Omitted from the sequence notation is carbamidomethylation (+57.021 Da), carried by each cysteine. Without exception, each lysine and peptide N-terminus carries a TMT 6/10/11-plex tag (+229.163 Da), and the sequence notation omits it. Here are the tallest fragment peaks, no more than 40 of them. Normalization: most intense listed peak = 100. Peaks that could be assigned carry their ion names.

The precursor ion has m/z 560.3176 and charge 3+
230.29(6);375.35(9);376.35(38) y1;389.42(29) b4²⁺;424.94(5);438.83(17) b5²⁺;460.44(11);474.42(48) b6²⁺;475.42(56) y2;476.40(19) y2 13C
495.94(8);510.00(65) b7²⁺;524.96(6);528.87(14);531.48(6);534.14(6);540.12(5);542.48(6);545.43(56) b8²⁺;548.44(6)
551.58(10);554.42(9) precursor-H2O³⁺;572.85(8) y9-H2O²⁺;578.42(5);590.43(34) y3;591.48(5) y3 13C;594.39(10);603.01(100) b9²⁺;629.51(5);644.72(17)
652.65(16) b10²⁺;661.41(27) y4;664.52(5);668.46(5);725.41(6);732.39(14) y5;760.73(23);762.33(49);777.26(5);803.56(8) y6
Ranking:
1. RMMEVAAADVK - confident
Modifications: only the fixed ones; Precursor mass error: -0.1 ppm; Share of listed intensity explained: 71%; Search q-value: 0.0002; Source protein: Cytosolic non-specific dipeptidase (CNDP2, Q96KP4); Species: Homo sapiens; Order not fixed by the main ion series: R1-E4

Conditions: Source organism: Homo sapiens. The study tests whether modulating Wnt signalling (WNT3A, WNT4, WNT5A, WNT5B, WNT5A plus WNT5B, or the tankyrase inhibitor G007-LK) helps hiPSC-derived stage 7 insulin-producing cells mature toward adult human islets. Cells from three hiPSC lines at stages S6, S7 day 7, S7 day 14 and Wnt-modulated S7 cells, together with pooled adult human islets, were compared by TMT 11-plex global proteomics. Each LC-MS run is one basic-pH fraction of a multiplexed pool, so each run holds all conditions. The protein sample was treated with trypsin for digestion. Fragmentation: CID; instrument: Orbitrap Fusion. Low-resolution MS/MS; allow 0.5 m/z on fragment masses.